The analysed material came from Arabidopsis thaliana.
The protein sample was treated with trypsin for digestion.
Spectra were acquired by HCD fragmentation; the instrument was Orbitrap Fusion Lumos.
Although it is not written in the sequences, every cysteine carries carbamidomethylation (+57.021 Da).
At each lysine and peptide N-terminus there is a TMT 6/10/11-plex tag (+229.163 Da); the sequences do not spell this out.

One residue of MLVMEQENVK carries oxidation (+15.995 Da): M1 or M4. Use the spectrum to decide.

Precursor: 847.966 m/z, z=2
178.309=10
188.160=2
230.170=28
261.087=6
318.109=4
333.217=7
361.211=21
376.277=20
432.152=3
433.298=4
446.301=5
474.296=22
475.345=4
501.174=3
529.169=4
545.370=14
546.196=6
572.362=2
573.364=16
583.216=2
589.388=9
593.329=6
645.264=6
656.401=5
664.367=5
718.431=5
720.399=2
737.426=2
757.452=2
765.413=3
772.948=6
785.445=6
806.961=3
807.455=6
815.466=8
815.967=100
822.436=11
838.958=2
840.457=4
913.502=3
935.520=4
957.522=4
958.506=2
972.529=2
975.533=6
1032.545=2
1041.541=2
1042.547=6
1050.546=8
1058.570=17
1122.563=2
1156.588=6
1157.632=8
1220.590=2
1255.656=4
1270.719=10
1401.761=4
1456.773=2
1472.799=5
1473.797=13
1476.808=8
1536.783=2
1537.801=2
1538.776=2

The peptide is MLVM[Oxidation]EQENVK, with the modification on M4. A fit to b1 at 361.211, b2 at 474.296 and b3 at 573.364 is obtained with M4 and not with M1.

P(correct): 99%
Peak annotations:
  230.170 tag ion
  333.217 a1
  361.211 b1
  376.277 y1
  446.301 a2
  474.296 b2
  475.345 y2
  545.370 a3
  572.362 y3-NH3
  573.364 b3
  589.388 y3
  656.401 b4-CH4SO
  718.431 y4
  720.399 b4
  785.445 b5-CH4SO
  815.967 precursor-CH4SO 2+
  838.958 precursor-H2O 2+
  913.502 b6-CH4SO
  957.522 y6-H2O
  958.506 y6-NH3
  975.533 y6
  1042.547 b7-CH4SO
  1058.570 y7-CH4SO
  1122.563 y7
  1156.588 b8-CH4SO
  1157.632 y8-CH4SO
  1220.590 b8
  1255.656 b9-CH4SO
  1270.719 y9-CH4SO